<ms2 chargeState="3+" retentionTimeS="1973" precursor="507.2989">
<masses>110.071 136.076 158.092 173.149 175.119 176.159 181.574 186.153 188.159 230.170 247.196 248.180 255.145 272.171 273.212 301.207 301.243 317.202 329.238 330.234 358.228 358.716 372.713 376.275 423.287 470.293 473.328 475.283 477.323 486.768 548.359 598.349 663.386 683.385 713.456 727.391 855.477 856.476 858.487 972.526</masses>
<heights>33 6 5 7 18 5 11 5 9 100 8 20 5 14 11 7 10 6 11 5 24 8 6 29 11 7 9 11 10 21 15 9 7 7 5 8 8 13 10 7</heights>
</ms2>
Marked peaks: 376.275 is y(1); 477.323 is y(2); 548.359 is y(3); 663.386 is y(4); 372.713 is b(4)^2+; 972.526 is b(6); 486.768 is b(6)^2+; 470.293 is b(2)-NH3; 598.349 is b(3)-NH3; 727.391 is b(4)-NH3; 230.170 is cleaved tag
ID: (tmt)-TRQELDATK(tmt)
Confidence: very high
Mods: a TMT 6/10/11-plex tag on the N-terminus and a TMT 6/10/11-plex tag on K9
Elemental formula: C59[13C]8H116N16[15N]2O21
Calculated monoisotopic mass: 1518.8772 Da
Backbone bonds with an ion: 5 of 8
Species: Mus musculus
Precursor neutral mass: 1518.875 Da

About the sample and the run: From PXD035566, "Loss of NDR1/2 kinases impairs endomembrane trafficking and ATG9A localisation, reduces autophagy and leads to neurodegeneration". Organism of origin: Mus musculus. Sample details: strain: C57BL/6J background; material: hippocampus; time: postnatal day 20; extract: total proteome (phospho-enrichment flow-through), high-pH reversed-phase fraction; tmt mix: 5 control and 5 Ndr1/2 double knockout hippocampi; fraction: high-pH fraction 4. Digestion was done with trypsin. Run on Orbitrap Eclipse, fragmented with HCD.